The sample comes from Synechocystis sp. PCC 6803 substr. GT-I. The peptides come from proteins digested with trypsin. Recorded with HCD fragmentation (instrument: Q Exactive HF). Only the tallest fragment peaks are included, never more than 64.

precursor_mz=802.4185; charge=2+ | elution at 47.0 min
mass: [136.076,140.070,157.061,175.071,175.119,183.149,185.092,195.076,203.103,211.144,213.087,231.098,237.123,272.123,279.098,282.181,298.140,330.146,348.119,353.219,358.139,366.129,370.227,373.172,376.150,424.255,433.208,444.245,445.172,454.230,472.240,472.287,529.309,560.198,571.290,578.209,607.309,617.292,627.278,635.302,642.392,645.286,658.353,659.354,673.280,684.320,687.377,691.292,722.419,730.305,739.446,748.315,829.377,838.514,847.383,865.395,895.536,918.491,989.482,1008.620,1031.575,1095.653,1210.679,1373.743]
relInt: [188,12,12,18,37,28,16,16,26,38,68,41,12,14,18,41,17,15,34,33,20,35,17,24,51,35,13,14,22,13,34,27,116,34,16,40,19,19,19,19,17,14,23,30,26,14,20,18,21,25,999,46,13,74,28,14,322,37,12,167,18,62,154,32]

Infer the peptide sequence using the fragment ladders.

The precursor appears at m/z 802.4185 with charge 2+; its neutral mass is 1602.822 Da.

Reading from the C-terminal end, the y series starts at water plus a proton (19.018):
y1 175.119: +156.101 = R
y ion 472.287: +297.168 = a gap (residues unknown)
y ion 529.309: +57.022 = G
y ion 642.392: +113.083 = L/I
y ion 739.446: +97.054 = P
y ion 838.514: +99.068 = V
y ion 895.536: +57.022 = G
y ion 1008.620: +113.084 = L/I
y ion 1095.653: +87.033 = S
y ion 1210.679: +115.026 = perhaps D
y ion 1373.743: +163.064 = Y
Subtract the last y ion from the whole peptide (MH+): 230.09 = possibly E + T (order not shown)

b series, N-terminal end first, starting from the mass of a proton (1.007):
b2 231.098: +230.091 = possibly E + T, or M + V (order not shown)
b ion 865.395: +634.297 = a gap (residues unknown)

Result: (230.091 Da)Y(115.026 Da)SLGVPLG(297.168 Da)R, incomplete where a mass is shown. Mass does not tell L from I, so L stands for either.

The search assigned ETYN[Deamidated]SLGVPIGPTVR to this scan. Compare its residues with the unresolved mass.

230.091: ET, 230.090 by calculation
115.026: N[Deamidated], 115.027 by calculation
297.168: PTV, 297.169 by calculation
Peptide mass: 1602.825 Da (calculated).

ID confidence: 0.99
Peak labels: {"y7": 739.45, "y9": 895.54, "immonium Y": 136.08, "y10": 1008.62, "y12": 1210.68, "y5": 529.31, "y8": 838.51, "b2-H2O": 213.09, "y11": 1095.65, "b3-H2O": 376.15, "b7-H2O": 748.32, "b2": 231.10, "b5-H2O": 578.21, "PI internal": 211.14, "y1": 175.12, "YN[Deamidated]S internal": 366.13, "YN[Deamidated]S-H2O internal": 348.12, "y13": 1373.74, "b8-H2O": 847.38, "PI-CO internal": 183.15, "y4": 472.29, "a2": 203.10, "N[Deamidated]SLG internal": 373.17, "y7-NH3": 722.42, "y13++": 687.38, "b6-H2O": 691.29, "YN[Deamidated] internal": 279.10, "y7++": 370.23, "y6": 642.39, "b8": 865.40}